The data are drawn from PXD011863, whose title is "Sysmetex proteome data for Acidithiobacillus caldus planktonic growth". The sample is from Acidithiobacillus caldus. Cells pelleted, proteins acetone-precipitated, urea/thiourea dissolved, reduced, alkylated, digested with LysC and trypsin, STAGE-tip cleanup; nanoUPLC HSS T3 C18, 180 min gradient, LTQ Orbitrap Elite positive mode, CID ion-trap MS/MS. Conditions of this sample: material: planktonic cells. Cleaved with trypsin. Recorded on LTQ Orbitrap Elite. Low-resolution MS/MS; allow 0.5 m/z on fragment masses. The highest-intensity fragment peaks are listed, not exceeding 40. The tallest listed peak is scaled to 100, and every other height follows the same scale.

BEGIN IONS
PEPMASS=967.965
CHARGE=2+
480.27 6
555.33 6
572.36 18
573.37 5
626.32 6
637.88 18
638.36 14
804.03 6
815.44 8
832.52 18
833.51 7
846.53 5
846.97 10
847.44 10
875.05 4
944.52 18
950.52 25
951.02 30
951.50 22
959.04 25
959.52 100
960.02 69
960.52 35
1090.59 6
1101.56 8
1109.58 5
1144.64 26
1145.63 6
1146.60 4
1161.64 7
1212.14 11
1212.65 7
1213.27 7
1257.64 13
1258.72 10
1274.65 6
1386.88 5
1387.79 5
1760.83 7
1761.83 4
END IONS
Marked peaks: 572.36 y4 | 832.52 y6 | 1090.59 y8 | 1161.64 y9 | 1274.65 y10 | 637.88 y10 2+ | 846.97 y14 2+ | 1760.83 b15 | 555.33 y4-NH3 | 815.44 y6-NH3 | 944.52 y7-NH3 | 1144.64 y9-NH3 | 1257.64 y10-NH3 | 1386.88 y11-NH3 | 959.04 precursor-H2O 2+ | 573.37 y4 M+1 | 833.51 y6 M+1 | 1145.63 y9-NH3 M+1 | 1258.72 y10-NH3 M+1 | 1387.79 y11-NH3 M+1 | 1761.83 b15 M+1
Putative peptide: NQSTTEIAEEMEQRLR
Estimated probability: 90%
Chemical formula: C77H131N25O31S
Explained intensity: 38%
Backbone bonds with an ion: 7 of 15
From protein: FAD-dependent thymidylate synthase (BAE27_14575, A0A1E7YJ48)
Species: Acidithiobacillus caldus
Neutral mass: 1933.915 Da
Order taken from the database: N1-Q2, S3-E6, M11-E12, Q13-L15